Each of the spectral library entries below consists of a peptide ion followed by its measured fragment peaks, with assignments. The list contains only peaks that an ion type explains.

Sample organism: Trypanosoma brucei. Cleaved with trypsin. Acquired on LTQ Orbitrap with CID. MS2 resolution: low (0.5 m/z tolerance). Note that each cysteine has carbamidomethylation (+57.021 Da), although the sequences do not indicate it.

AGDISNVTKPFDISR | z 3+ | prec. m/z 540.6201
mz 329.14 intens 13 (b7^2 or a4)
mz 357.06 intens 16 (b4)
mz 367.81 intens 23 (y6^2)
mz 375.28 intens 4 (y3)
mz 426.16 intens 13 (b5-18)
mz 482.34 intens 25 (y8^2)
mz 489.92 intens 8 (y4)
mz 490.95 intens 2 (y4 isotope)
mz 531.94 intens 17 (y9^2)
mz 589.04 intens 41 (y10^2)
mz 632.37 intens 100 (y11^2)
mz 657.30 intens 4 (b7)
mz 689.18 intens 34 (y12^2)
mz 734.45 intens 25 (y6)
mz 735.30 intens 3 (y6 isotope)
mz 746.24 intens 20 (y13^2)
mz 775.12 intens 32 (y14^2)
mz 886.35 intens 9 (b9)
mz 887.31 intens 3 (b9 isotope)
Certainty: 0.99